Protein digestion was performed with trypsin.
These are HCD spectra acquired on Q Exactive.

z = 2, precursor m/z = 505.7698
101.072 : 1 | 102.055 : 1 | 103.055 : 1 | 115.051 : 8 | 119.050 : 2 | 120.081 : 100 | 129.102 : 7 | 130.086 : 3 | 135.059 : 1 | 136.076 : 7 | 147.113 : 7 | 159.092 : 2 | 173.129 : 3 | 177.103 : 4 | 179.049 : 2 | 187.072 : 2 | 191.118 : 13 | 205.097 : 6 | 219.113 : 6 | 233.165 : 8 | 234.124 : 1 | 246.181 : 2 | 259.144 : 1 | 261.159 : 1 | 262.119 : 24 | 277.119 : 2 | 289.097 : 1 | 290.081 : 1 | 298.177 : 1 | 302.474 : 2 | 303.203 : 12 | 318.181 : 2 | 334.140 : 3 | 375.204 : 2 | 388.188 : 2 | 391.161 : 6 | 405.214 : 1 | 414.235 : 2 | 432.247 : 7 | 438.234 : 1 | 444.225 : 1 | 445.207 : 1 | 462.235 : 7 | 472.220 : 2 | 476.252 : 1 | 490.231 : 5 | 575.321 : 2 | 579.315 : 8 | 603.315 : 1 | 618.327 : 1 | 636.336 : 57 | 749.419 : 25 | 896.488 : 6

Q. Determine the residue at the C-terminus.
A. Lysine, written K.

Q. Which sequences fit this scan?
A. [+43.0058]-AFIGFEGVK
How sure: good

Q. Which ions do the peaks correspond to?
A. y1 at 147.113 | y2 at 246.181 | y3 at 303.203 | y4 at 432.247 | y5 at 579.315 | y6 at 636.336 | y7 at 749.419 | y8 at 896.488 | b1 at 115.051 | b2 at 262.119 | b3 at 375.204 | y1-H2O at 129.102 | y1-NH3 at 130.086 | y4-H2O at 414.235 | y6-H2O at 618.327 | a2 at 234.124 | int. GF-CO at 177.103 | int. EG at 187.072 | int. GF at 205.097 | int. FI-CO at 233.165 | int. FI at 261.159 | int. FE at 277.119 | int. FIG at 318.181 | int. GFE at 334.140 | int. GFEG at 391.161 | imm. E at 102.055 | imm. F at 120.081

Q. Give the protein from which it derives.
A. Desmoplakin (DSP, P15924), residues 2694 to 2702.

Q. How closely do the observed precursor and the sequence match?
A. The expected m/z is 505.7689, making the error +1.7 ppm.